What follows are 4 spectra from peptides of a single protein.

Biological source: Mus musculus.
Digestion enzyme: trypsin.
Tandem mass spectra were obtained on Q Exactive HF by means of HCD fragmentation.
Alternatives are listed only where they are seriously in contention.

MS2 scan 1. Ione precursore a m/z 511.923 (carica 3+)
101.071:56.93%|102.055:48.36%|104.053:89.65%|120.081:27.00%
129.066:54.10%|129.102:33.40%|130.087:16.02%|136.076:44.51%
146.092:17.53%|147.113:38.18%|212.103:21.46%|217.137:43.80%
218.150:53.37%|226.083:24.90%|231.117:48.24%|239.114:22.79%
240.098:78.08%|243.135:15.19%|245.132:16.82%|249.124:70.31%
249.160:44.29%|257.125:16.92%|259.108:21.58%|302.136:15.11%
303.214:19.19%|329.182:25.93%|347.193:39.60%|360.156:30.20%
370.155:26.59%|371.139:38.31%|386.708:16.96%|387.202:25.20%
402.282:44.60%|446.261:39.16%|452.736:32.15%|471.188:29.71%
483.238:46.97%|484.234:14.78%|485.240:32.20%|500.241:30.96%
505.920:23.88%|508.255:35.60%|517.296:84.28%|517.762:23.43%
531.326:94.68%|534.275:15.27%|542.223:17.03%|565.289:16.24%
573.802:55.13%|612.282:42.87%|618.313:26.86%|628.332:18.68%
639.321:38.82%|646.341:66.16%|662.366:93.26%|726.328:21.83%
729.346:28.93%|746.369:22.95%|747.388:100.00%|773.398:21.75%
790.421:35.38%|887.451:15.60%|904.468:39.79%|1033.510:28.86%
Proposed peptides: {"QQMLENQMEVRK": 0.99}
Fragment annotation: y1 = 147.113, y2 = 303.214, y3 = 402.282, y4 = 531.326, y5 = 662.366, y6 = 790.421, y7 = 904.468, y7^2 = 452.736, y8 = 1033.510, y9^2 = 573.802, y10^2 = 639.321, b2 = 257.125, y1-18 = 129.102, y1-17 = 130.087, y6-17 = 773.398, y6-18^2 = 386.708, y6-17^2 = 387.202, y8-18^2 = 508.255, y9-17^2 = 565.289, b2-18 = 239.114, b2-17 = 240.098, b3-18 = 370.155, b3-17 = 371.139, b4-18 = 483.238, b5-18 = 612.282, b6-18 = 726.328, a1 = 101.071, prec-18^3 = 505.920, int ML-28 = 217.137, int LE = 243.135, int ML = 245.132, int MEV = 360.156, imm E = 102.055, imm M = 104.053

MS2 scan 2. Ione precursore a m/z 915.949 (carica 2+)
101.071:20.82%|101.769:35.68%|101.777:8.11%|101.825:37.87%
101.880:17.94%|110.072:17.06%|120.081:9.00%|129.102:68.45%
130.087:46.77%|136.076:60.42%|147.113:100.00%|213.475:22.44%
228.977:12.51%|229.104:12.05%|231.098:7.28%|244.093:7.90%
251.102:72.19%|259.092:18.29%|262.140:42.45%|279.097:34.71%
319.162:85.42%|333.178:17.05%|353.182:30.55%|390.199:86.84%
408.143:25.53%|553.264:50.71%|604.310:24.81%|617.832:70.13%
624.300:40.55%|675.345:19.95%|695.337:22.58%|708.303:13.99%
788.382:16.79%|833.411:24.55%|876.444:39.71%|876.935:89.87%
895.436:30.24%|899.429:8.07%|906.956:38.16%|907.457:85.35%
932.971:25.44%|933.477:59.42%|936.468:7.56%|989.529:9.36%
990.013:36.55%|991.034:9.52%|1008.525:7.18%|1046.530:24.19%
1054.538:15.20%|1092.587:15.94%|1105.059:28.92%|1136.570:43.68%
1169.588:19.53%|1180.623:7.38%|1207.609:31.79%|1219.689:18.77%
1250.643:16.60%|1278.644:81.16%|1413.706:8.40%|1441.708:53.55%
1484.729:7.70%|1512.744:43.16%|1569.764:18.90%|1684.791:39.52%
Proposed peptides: {"(pyro)-QLQEDAARLQAAYAGDK": 0.90}
Fragment annotation: y1 = 147.113, y2 = 262.140, y3 = 319.162, y4 = 390.199, y5 = 553.264, y6 = 624.300, y7 = 695.337, y10 = 1092.587, y12^2 = 617.832, y13^2 = 675.345, b3 = 353.182, b8 = 895.436, b10 = 1136.570, b11 = 1207.609, b11^2 = 604.310, b12 = 1278.644, b13 = 1441.708, b14 = 1512.744, b15 = 1569.764, b16 = 1684.791, y1-18 = 129.102, y1-17 = 130.087, a12 = 1250.643, a13 = 1413.706, prec-18^2 = 906.956, int AGD = 244.093, imm Q = 101.071, imm Y = 136.076

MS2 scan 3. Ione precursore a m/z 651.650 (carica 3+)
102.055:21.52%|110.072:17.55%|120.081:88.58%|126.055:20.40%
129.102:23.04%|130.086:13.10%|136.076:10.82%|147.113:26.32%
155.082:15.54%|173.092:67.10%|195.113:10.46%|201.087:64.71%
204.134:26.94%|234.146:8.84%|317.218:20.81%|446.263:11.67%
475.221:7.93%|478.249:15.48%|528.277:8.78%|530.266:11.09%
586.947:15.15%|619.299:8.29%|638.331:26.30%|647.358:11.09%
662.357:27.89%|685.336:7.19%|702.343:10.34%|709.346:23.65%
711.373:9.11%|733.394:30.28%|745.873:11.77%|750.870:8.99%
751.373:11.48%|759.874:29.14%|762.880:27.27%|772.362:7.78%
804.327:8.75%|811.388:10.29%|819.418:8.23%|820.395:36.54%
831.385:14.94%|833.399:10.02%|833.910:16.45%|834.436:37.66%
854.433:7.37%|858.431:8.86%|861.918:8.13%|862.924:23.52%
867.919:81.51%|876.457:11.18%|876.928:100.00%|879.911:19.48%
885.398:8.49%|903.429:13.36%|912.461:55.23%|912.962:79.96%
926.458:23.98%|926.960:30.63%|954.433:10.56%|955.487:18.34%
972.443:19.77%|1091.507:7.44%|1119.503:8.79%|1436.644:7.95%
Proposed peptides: {"AEIDARNDSFTACIELGK": 0.99}
Fragment annotation: y1 = 147.113, y2 = 204.134, y3 = 317.218, y4 = 446.263, y6 = 662.357, y7 = 733.394, y8 = 834.436, y14^2 = 762.880, y15^2 = 820.395, y16^2 = 876.928, b2 = 201.087, b8 = 885.398, b9 = 972.443, b10 = 1119.503, y1-18 = 129.102, y1-17 = 130.086, y15-18^2 = 811.388, y16-18^2 = 867.919, b6-18 = 638.331, b9-18 = 954.433, a2 = 173.092, a10 = 1091.507, imm E = 102.055, imm F = 120.081

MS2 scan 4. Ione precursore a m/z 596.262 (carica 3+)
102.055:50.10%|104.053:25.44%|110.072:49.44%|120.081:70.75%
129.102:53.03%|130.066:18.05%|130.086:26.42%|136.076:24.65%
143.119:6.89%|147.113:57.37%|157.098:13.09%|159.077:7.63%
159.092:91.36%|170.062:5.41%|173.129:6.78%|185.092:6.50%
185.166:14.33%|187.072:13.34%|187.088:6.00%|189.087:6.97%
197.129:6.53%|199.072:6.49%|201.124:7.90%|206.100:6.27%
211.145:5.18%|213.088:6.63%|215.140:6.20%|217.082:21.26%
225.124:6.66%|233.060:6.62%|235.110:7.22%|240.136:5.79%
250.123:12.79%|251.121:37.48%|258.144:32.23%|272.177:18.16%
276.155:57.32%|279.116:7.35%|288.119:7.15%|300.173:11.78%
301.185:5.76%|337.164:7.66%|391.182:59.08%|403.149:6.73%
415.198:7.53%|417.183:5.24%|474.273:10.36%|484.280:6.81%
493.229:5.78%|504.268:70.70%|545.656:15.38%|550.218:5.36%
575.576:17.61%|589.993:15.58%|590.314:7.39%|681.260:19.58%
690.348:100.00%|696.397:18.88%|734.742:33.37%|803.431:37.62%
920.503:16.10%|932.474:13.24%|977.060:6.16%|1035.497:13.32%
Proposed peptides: {"MFSEADACELWIDEK": 0.99}
Fragment annotation: y1 = 147.113, y2 = 276.155, y3 = 391.182, y4 = 504.268, y5 = 690.348, y6 = 803.431, y7 = 932.474, b2 = 279.116, b6 = 681.260, y1-18 = 129.102, y1-17 = 130.086, y2-18 = 258.144, y2-17^2 = 130.066, y3-18^2 = 187.088, y5-17^2 = 337.164, a2 = 251.121, int AD-28 = 159.077, int AD = 187.072, int SE-28 = 189.087, int SE-18 = 199.072, int SE = 217.082, int CE = 233.060, int FS = 235.110, int LW-28 = 272.177, int SEA = 288.119, int LW = 300.173, int SEAD = 403.149, int WID = 415.198, int ACEL = 417.183, imm E = 102.055, imm M = 104.053, imm F = 120.081, imm W = 159.092

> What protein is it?
Spectrin beta chain, non-erythrocytic 1 (Sptbn1, Q62261).